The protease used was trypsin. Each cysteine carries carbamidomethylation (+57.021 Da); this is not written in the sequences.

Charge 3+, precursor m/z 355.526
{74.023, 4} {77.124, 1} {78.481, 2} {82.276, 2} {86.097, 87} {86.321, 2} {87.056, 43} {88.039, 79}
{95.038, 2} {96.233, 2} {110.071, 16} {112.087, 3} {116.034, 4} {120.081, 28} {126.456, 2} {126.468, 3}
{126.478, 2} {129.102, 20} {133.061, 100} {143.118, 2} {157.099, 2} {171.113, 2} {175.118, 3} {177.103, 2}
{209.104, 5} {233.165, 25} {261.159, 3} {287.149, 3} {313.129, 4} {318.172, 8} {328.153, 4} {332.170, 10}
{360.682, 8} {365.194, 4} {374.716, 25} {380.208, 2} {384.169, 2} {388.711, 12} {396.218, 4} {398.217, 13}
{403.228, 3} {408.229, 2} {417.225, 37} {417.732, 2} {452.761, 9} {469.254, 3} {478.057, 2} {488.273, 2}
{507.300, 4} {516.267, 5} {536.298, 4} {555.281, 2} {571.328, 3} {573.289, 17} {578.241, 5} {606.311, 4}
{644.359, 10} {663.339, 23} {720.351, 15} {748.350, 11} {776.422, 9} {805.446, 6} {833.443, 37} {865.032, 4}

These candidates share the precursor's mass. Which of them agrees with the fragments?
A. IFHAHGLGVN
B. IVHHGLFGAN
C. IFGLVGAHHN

Option A: IFHAHGLGVN.

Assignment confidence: confident
Annotated peaks:
mz,ion
86.10,immonium L/I
87.06,immonium N
110.07,immonium H
116.03,y1-NH3
120.08,immonium F
133.06,y1
143.12,internal GL-CO
171.11,internal GL
209.10,internal HA
233.17,a2
261.16,b2
332.17,b6^2
365.19,internal HGLG
380.21,b3-H2O
388.71,b7^2
398.22,b3
417.23,b8^2
469.25,b4
606.31,b5
663.34,b6
776.42,b7
805.45,a8
833.44,b8